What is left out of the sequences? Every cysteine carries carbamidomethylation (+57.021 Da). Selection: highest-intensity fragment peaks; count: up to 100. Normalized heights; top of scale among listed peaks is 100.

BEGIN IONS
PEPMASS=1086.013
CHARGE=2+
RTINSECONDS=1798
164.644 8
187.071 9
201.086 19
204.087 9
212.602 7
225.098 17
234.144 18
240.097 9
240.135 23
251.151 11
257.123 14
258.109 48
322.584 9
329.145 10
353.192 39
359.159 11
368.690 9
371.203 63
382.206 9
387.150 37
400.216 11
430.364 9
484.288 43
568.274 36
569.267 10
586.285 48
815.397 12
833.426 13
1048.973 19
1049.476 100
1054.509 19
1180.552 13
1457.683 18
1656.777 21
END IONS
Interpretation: ADAEKAQEQ[+0.9840]QQQMAELHSK (doubtful); or ADAEKAQEQQ[+0.9840]QQMAELHSK (doubtful); or ADAEKAQEQQQQ[+0.9840]MAELHSK (doubtful); or ADAEKAQEQQQQMAELHSK picked at isotope +1 (doubtful)
Peaks accounted for (best match): 371.203 (y3) | 586.285 (b6) | 258.109 (b3) | 484.288 (y4) | 353.192 (y3-H2O) | 387.150 (b4) | 568.274 (b6-H2O) | 1656.777 (y14) | 201.086 (int. AE) | 1054.509 (y9-NH3) | 234.144 (y2) | 1457.683 (y12) | 225.098 (int. HS) | 257.123 (int. QQ) | 815.397 (y7) | 359.159 (a4) | 251.151 (int. LH) | 400.216 (int. AEKA) | 329.145 (int. AQE) | 240.097 (b3-H2O) | 187.071 (b2)

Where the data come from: This one is from Homo sapiens. Sample conditions: material: colon mucosa biopsy; clinical group: rheumatoid arthritis, gastrointestinal healthy; method: label-free LC-MS/MS, Q Exactive Plus, positive DDA. Enzyme used for proteolysis: trypsin. Ions fragmented via HCD.